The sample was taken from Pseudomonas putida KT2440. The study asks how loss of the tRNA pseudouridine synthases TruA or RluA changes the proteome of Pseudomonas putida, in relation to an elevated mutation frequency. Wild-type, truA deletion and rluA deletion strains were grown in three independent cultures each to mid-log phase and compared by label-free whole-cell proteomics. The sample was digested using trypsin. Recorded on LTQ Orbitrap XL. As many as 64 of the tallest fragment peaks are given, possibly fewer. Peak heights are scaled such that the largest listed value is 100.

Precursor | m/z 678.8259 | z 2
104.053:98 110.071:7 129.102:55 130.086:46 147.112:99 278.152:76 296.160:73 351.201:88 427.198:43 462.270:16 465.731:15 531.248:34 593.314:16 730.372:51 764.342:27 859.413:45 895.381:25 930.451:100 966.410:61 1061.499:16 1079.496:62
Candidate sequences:
1. (pyro)-QALMAEHMALMK (99%)
Molecular formula: C58H97N15O16S3; Theoretical neutral mass: 1355.6400 Da; Intensity explained: 92%; Bond coverage: 9 of 11; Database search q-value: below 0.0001; From protein: Uncharacterized protein (PP_5391, Q88BZ2); Taxon: Pseudomonas putida; Neutral mass: 1355.637 Da; Order taken from the database: Q1-L3
Labelled peaks:
m/z 104.053: M immonium
m/z 110.071: H immonium
m/z 129.102: y1-H2O+
m/z 130.086: y1-NH3+
m/z 147.112: y1+
m/z 278.152: y2+
m/z 296.160: b3+
m/z 427.198: b4+
m/z 462.270: y4+
m/z 465.731: y8++
m/z 531.248: y9++
m/z 593.314: y5+
m/z 730.372: y6+
m/z 764.342: b7+
m/z 859.413: y7+
m/z 895.381: b8+
m/z 930.451: y8+
m/z 966.410: b9+
m/z 1061.499: y9+
m/z 1079.496: b10+